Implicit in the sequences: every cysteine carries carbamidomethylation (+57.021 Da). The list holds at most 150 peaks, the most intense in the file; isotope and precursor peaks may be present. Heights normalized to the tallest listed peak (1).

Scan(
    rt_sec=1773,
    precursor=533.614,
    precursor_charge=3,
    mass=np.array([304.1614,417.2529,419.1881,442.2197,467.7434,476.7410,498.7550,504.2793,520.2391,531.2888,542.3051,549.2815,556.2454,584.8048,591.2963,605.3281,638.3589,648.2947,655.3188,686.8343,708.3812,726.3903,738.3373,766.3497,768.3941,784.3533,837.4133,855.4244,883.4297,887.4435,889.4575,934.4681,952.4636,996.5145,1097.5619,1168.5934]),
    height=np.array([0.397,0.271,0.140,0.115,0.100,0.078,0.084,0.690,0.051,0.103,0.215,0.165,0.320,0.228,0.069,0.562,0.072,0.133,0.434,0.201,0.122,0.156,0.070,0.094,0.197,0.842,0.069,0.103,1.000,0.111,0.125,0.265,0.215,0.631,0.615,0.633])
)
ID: ILGM(ox)ATLVEVHDER
Confidence: firm, 99%
Runners-up: none
Modified residues: oxidation on M4
Theoretical neutral mass: 1597.8134 Da
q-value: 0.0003
Neutral mass: 1597.820 Da
Order not fixed by the main ion series: G3-M4, E13-R14
Explained peaks: 304.1614 -> y2, 419.1881 -> y3, 442.2197 -> y7++, 498.7550 -> y8++, 549.2815 -> y9++, 556.2454 -> y4, 584.8048 -> y10++, 655.3188 -> y5, 686.8343 -> y12++, 766.3497 -> y6-H2O, 784.3533 -> y6, 883.4297 -> y7, 996.5145 -> y8, 1097.5619 -> y9, 1168.5934 -> y10

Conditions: Sample organism: Arabidopsis thaliana. The sample: strain: Col-0; time: 2.5 weeks growth; medium: soil, 16 hour photoperiod. The protein sample was treated with trypsin for digestion. MS instrument: Q Exactive.